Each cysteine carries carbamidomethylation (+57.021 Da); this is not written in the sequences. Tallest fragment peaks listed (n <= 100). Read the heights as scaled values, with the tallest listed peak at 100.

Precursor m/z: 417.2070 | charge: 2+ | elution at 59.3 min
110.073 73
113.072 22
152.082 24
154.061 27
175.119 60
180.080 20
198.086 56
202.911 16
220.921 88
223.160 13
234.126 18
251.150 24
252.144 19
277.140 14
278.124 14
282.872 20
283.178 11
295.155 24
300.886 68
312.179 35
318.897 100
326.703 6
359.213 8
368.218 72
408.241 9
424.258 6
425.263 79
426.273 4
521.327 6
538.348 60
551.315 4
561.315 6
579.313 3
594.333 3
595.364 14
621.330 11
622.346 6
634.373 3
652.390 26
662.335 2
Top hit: T(+79.97)GGILHR
Confidence in the match: confident
Other candidates: n/a
Calculated monoisotopic mass: 832.3957 Da
Error: +4.5 ppm
Matched intensity: 50%
Backbone bonds with an ion: 6 of 6
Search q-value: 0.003
Measured neutral mass: 832.399 Da
Peaks accounted for:
175.119	y1
312.179	y2
425.263	y3
538.348	y4
595.364	y5
652.390	y6
295.155	y2-NH3
198.086	b3-H3PO4
424.258	b5-H3PO4
561.315	b6-H3PO4
368.218	prec-H3PO4(2+)
251.150	internal LH
110.073	imm. H

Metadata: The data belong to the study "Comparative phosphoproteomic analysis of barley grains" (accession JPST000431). Experimental condition: organism: Hordeum vulgare; material: seed embryo; extract: phosphopeptide enrichment (HAMMOC). Cleavage enzyme: trypsin. Measurements were performed with TripleTOF 5600 as the instrument.